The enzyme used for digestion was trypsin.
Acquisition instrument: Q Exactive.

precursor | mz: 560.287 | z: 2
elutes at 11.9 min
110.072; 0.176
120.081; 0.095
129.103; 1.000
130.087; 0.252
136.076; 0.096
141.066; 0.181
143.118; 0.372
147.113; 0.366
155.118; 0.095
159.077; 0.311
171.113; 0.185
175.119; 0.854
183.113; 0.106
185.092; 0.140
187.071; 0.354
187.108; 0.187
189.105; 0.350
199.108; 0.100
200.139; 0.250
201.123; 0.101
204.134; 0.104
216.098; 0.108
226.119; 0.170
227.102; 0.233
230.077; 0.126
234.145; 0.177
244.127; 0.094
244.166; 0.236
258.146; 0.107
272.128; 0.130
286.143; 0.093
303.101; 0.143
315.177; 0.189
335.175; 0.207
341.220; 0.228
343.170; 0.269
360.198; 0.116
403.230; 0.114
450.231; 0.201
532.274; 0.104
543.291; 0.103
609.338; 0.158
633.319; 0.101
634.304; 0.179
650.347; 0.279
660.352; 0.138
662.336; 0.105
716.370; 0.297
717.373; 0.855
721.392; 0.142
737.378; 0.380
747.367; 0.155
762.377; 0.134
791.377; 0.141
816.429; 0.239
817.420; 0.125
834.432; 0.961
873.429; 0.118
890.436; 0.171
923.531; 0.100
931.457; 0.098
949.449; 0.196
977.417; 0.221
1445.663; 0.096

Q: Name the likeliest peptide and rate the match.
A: VADPSSISTSR
Chance of being right: 0.99

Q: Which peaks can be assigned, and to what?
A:
a2 143.118
b2 171.113
y1 175.119
a3 258.146
b3 286.143
y4 450.231
y6-NH3 633.319
y6 650.347
y7 737.378
y8-H2O 816.429
y8 834.432
y9-H2O 931.457

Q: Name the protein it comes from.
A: Microtubule-associated protein futsch (LOC725131, A0A7M7SP15), residues 5983 to 5993.

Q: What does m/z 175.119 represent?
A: The identity of the m/z 175.119 peak is y1: the last residue (R), charge 1+.

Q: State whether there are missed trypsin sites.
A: The peptide contains none.

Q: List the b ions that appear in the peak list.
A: b2 and b3.